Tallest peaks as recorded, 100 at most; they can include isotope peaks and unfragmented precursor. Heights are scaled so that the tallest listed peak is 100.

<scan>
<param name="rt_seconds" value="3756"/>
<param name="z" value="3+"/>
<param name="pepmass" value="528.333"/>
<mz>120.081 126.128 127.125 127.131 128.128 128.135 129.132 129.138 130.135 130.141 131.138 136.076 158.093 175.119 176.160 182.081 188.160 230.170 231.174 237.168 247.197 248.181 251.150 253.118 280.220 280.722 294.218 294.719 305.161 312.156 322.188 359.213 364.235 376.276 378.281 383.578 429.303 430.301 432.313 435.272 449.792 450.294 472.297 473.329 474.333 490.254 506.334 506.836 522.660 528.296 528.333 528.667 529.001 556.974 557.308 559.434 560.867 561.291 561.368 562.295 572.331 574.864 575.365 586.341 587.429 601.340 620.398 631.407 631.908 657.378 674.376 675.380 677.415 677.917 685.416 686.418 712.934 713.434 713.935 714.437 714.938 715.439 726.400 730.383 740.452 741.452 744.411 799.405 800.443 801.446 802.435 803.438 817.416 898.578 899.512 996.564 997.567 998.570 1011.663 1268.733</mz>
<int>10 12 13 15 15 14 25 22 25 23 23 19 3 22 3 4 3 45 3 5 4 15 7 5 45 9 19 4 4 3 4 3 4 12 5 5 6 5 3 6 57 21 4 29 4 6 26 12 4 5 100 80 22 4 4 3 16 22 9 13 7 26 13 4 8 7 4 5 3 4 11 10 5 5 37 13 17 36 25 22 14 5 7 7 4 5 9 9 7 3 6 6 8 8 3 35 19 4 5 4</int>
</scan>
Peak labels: [(120.08, "Imm-F"), (126.13, "reporter"), (127.13, "reporter"), (127.13, "reporter"), (128.13, "reporter"), (128.14, "reporter"), (129.13, "reporter"), (129.14, "reporter"), (130.14, "reporter"), (130.14, "reporter"), (131.14, "reporter"), (158.09, "y1-NH3"), (175.12, "y1"), (230.17, "intact tag"), (231.17, "intact tag isotope"), (294.22, "b1++"), (294.72, "b1++ isotope"), (305.16, "y2-NH3"), (312.16, "int PVD"), (322.19, "y2"), (364.24, "int LHL"), (435.27, "y3"), (449.79, "b4++"), (450.29, "b4++ isotope"), (506.33, "b5++"), (506.84, "b5++ isotope"), (522.66, "parent-NH3+++"), (528.33, "parent+++"), (528.67, "parent+++ isotope"), (529.00, "parent+++ 2nd isotope"), (559.43, "a1"), (562.30, "int PVDLH"), (572.33, "y4"), (574.86, "b6++"), (575.37, "b6++ isotope"), (587.43, "b1"), (631.41, "b7++"), (631.91, "b7++ isotope"), (675.38, "int PVDLHL"), (685.42, "y5"), (686.42, "y5 isotope"), (800.44, "y6"), (801.45, "y6 isotope"), (898.58, "b4"), (899.51, "y7"), (996.56, "y8"), (997.57, "y8 isotope"), (998.57, "y8 2nd isotope"), (1011.66, "b5")]
Call: (+229.16)-K(+229.16)PVDLHLFR
ID confidence: 99%
Modified residues: a TMT 6/10/11-plex tag on the N-terminus and a TMT 6/10/11-plex tag on K1 | Monoisotopic mass: 1581.9761 Da | Intensity explained: 64% | Backbone bonds with an ion: 8 of 8 | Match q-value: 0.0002 | Order not fixed by the main ion series: none

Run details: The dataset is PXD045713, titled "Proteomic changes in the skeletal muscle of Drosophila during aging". The sample under study is from Drosophila melanogaster. Recorded for this sample: run type: fraction series; strain: w1118; material: thorax (skeletal muscle), male; mixed conditions: age 1 week and 8 weeks; fraction: 12. Digestion: trypsin. Acquisition details: instrument Orbitrap Fusion, fragmentation HCD.